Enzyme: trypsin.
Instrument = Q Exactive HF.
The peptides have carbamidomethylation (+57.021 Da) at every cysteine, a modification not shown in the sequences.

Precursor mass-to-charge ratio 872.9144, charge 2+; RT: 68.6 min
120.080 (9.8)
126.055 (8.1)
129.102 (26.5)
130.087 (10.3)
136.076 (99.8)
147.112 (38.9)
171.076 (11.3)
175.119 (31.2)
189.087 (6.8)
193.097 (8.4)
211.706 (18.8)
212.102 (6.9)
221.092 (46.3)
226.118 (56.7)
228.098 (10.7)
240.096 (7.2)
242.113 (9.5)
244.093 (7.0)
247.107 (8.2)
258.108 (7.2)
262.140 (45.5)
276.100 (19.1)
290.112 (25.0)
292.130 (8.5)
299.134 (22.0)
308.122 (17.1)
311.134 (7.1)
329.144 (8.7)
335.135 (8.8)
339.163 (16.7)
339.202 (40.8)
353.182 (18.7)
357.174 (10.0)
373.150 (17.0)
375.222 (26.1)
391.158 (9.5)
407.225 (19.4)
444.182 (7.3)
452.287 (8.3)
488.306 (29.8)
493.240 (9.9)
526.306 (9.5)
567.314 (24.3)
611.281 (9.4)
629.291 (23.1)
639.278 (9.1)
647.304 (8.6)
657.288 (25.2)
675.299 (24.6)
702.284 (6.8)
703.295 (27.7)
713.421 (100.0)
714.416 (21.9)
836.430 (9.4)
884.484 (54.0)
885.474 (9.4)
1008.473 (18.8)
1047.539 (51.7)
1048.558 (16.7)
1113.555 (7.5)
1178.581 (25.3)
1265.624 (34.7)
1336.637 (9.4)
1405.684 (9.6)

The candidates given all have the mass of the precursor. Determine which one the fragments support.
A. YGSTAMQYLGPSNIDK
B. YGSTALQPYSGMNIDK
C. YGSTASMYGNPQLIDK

It is C, YGSTASMYGNPQLIDK. b and y ions that find a matching peak: 7 for A, 7 for B and 12 for C.

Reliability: high, 99%
Fragment matches: [(129.102, "y1-H2O"), (130.087, "y1-NH3"), (136.076, "Imm-Y"), (147.112, "y1"), (171.076, "int. ST-H2O"), (189.087, "int. ST"), (193.097, "a2"), (212.102, "int. NP"), (221.092, "b2"), (226.118, "int. PQ"), (262.140, "y2"), (290.112, "b3-H2O"), (308.122, "b3"), (335.135, "int. YGN"), (339.202, "int. PQL"), (375.222, "y3"), (391.158, "b4-H2O"), (452.287, "int. PQLI"), (488.306, "y4"), (567.314, "int. PQLID"), (713.421, "y6"), (714.416, "y6 isotope"), (884.484, "y8"), (885.474, "y8 isotope"), (1047.539, "y9"), (1048.558, "y9 isotope"), (1178.581, "y10"), (1265.624, "y11"), (1336.637, "y12")]